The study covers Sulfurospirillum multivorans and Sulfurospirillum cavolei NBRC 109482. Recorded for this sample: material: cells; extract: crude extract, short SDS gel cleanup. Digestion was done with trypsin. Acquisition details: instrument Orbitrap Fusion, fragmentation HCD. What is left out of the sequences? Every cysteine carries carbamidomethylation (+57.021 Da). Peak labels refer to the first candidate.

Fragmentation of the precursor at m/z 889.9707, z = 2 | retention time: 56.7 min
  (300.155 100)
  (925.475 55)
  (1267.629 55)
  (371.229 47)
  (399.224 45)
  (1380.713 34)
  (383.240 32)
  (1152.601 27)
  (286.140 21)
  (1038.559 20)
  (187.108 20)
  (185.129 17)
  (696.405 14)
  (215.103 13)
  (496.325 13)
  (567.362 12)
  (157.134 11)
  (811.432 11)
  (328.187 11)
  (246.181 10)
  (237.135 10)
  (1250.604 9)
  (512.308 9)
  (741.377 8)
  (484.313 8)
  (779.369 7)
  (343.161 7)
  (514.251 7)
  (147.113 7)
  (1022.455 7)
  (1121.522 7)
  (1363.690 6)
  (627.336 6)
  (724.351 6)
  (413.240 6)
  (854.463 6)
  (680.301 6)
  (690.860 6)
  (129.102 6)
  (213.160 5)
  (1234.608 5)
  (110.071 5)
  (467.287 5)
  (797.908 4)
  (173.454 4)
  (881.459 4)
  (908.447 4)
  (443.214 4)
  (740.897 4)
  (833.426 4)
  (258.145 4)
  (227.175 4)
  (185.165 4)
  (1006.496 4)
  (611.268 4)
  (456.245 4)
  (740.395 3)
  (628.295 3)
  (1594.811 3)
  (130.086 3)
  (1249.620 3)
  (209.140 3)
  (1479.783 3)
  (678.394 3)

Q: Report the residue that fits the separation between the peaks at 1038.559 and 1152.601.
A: The step is 114.042; asparagine (N) has residue mass 114.043 and matches it.

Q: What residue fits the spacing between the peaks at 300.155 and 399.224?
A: They sit 99.069 apart, and that matches valine (V) (residue mass 99.068).

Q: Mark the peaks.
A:
mz,ion
147.113,y1
246.181,y2
383.240,y3
496.325,y4
567.362,y5
696.405,y6
811.432,y7
925.475,y8
1038.559,y9
1152.601,y10
1267.629,y11
1380.713,y12
690.860,y12++
1479.783,y13
740.395,y13++
1594.811,y14
797.908,y14++
833.426,y15++
185.129,b2
300.155,b3
399.224,b4
512.308,b5
627.336,b6
741.377,b7
854.463,b8
129.102,y1-H2O
130.086,y1-NH3
678.394,y6-H2O
908.447,y8-NH3
1249.620,y11-H2O
1250.604,y11-NH3
1363.690,y12-NH3
724.351,b7-NH3
157.134,a2
371.229,a4
484.313,a5
881.459,prec-NH3++
185.165,int(VL-CO)
187.108,int(DV-CO)
209.140,int(HV-CO)
213.160,int(VL)
215.103,int(DV)
237.135,int(HV)
286.140,int(ADV)
328.187,int(DVL)
343.161,int(LDN)
443.214,int(DVLD)
456.245,int(LDNI)
110.071,imm(H)
740.897,y13++ 13C

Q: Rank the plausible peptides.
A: IADVLDNINDEALHVK
Confidence: near certain, 99%

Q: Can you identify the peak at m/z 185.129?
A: The ion at m/z 185.129 is b2, corresponding to the first 2 residues (IA), charge 1+.

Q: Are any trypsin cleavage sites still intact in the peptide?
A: No, none.